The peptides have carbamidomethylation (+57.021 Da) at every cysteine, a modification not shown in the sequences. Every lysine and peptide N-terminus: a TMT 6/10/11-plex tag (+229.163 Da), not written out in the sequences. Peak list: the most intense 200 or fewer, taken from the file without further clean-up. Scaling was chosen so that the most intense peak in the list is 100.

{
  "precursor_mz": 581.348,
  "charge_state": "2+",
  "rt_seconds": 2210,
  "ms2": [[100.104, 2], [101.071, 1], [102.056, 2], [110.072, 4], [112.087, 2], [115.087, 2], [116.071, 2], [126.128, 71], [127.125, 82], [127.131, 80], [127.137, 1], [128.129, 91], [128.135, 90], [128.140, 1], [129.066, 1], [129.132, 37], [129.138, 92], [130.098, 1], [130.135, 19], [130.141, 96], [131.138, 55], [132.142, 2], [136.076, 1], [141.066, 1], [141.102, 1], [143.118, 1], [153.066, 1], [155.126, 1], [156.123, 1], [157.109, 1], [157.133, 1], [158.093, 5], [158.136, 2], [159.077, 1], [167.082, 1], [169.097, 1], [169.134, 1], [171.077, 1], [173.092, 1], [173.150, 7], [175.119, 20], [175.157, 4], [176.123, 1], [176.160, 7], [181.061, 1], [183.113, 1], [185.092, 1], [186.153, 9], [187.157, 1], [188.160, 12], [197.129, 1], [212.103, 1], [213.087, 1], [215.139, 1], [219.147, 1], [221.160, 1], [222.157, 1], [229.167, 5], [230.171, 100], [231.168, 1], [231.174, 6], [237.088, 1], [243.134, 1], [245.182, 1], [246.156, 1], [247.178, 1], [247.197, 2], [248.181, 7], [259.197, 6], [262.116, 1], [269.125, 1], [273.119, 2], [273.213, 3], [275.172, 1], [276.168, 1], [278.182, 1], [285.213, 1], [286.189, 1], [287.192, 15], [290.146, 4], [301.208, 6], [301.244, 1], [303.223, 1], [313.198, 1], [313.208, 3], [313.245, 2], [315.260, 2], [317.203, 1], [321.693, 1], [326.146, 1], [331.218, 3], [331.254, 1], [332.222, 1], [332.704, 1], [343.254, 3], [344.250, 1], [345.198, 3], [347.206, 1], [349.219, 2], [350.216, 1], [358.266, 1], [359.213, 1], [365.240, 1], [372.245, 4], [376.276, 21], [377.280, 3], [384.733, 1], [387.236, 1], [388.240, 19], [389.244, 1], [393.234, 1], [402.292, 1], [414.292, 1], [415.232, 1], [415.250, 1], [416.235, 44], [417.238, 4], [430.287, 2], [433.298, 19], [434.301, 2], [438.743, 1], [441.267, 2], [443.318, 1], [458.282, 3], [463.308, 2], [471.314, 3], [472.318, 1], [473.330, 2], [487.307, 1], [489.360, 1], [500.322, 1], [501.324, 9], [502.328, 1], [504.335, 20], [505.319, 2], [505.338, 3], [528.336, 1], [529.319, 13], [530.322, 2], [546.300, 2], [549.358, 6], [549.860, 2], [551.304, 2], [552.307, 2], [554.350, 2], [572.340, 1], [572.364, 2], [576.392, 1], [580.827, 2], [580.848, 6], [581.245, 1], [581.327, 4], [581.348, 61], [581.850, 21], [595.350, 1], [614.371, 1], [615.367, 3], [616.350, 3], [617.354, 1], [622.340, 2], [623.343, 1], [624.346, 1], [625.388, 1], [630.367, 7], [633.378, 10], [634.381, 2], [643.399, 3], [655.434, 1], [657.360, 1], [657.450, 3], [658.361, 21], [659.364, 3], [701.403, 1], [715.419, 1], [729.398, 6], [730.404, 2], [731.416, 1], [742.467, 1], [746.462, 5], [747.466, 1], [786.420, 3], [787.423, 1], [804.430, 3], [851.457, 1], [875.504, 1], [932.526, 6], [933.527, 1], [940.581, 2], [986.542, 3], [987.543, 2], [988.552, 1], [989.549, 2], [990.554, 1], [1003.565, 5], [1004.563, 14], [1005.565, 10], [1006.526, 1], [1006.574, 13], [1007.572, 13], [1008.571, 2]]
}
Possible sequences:
- GEIEAGK: very strong
Modified residues: only the fixed ones; Chemical formula: C45[13C]8H90N10[15N]2O16; Monoisotopic mass: 1160.6807 Da; From protein: Uncharacterized protein (EMIHUDRAFT_457790, R1CMY0); Position in protein: 49-55; Species: Emiliania huxleyi; Measured neutral mass: 1160.681 Da
Explained peaks: 102.056 Imm-E, 126.128 tag reporter, 127.125 tag reporter, 127.131 tag reporter, 127.137 tag reporter, 128.129 tag reporter, 128.135 tag reporter, 128.140 tag reporter, 129.132 tag reporter, 129.138 tag reporter, 130.135 tag reporter, 130.141 tag reporter, 131.138 tag reporter, 132.142 tag reporter isotope, 230.171 intact tag, 231.174 intact tag isotope, 259.197 a1, 287.192 b1, 358.266 y1-H2O, 376.276 y1, 377.280 y1 isotope, 388.240 a2, 389.244 a2 isotope, 416.235 b2, 417.238 b2 isotope, 433.298 y2, 434.301 y2 isotope, 487.307 y3-NH3, 501.324 a3, 502.328 a3 isotope, 504.335 y3, 505.338 y3 isotope, 529.319 b3, 530.322 b3 isotope, 572.340 p-H2O++, 581.348 p++, 581.850 p++ isotope, 615.367 y4-H2O, 616.350 y4-NH3, 617.354 y4-NH3 isotope, 630.367 a4, 633.378 y4, 634.381 y4 isotope, 658.361 b4, 659.364 b4 isotope, 701.403 a5, 729.398 b5, 730.404 b5 isotope, 746.462 y5, 747.466 y5 isotope, 786.420 b6, 787.423 b6 isotope, 875.504 y6

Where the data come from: Source organism: Emiliania huxleyi. Peptides were generated by digestion with trypsin. Fragment spectra were generated by HCD and measured on Q Exactive HF.